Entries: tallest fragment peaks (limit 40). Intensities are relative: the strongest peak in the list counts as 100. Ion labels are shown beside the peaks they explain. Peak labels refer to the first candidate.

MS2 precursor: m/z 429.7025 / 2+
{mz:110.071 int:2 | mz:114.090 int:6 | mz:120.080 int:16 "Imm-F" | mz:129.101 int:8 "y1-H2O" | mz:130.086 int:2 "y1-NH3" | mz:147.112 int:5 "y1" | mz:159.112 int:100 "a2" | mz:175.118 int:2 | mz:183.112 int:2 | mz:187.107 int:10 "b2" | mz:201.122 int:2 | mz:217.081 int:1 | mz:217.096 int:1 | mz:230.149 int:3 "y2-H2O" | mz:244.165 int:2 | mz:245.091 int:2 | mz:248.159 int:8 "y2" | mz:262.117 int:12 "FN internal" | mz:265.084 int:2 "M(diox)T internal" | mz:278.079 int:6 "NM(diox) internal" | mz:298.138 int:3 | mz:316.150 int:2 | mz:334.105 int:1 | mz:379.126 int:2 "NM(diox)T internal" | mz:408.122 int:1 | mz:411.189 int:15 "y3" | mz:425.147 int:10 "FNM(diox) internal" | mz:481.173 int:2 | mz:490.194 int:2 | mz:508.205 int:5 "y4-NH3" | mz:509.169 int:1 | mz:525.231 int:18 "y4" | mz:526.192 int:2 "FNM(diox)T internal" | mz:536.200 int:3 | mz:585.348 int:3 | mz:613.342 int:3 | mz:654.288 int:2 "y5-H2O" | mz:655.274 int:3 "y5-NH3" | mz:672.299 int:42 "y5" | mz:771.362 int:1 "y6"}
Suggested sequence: SVFNM(diox)TK
Estimated confidence: high
Modified residues: dioxidation on M5; Cleavages seen: 6 of 6; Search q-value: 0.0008; Species: Flavobacterium johnsoniae; Observed mass: 857.390 Da; Residues whose order the peaks leave open: none

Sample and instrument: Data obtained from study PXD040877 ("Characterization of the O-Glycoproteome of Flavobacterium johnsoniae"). In terms of species, the sample is from Flavobacterium johnsoniae UW101. Sample details: strain: UW101; material: soluble fraction; extract: SDS-PAGE gel bands, trypsin digest. The digesting enzyme was trypsin. Spectra from Orbitrap Fusion Lumos.